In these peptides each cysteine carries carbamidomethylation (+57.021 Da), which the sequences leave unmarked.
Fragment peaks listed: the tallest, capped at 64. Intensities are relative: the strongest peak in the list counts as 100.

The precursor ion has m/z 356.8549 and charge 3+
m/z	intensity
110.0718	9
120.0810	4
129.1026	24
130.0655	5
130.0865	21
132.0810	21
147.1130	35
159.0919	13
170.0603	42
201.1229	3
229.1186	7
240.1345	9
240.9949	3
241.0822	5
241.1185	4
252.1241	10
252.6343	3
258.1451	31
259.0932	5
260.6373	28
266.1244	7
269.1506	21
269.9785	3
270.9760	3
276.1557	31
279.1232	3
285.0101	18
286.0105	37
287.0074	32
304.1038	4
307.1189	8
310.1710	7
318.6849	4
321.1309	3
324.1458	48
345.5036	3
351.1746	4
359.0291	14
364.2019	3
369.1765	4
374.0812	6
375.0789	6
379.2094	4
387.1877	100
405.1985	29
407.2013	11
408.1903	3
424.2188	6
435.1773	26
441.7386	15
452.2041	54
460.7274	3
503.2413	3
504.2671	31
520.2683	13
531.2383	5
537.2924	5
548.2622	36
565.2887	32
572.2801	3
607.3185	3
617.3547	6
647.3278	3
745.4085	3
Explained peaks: y1 +K (147.11) | y2 +E (276.16) | y3 +E (405.20) | y4 +V (504.27) | y4^2+ (252.63) | y5 +L (617.35) | y6 +Q (745.41) | y7^2+ +H (441.74) | b2 +WH (324.15) | b3 +Q (452.20) | b4 +L (565.29) | y1-H2O (129.10) | y1-NH3 (130.09) | y2-H2O (258.15) | y3-H2O (387.19) | y6-H2O^2+ (364.20) | b3-NH3 (435.18) | b4-NH3 (548.26) | b5-NH3 (647.33) | a4 (537.29) | precursor-NH3^3+ (351.17) | internal VE-CO (201.12) | internal VE (229.12) | internal EE-H2O (241.08) | internal EE (259.09) | internal HQ (266.12) | internal HQL (379.21) | imm(H) (110.07) | imm(W) (159.09)
Proposed peptide: WHQLVEEK
ID confidence: 99%
Modified residues: none; Elemental formula: C49H73N13O14; Precursor error: +2.7 ppm; Matched intensity: 63%; Protein: Synaptotagmin-3 (SYT3, Q9BQG1); Measured neutral mass: 1067.543 Da

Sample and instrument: The sample under study is from Homo sapiens. Peptides were fragmented with HCD.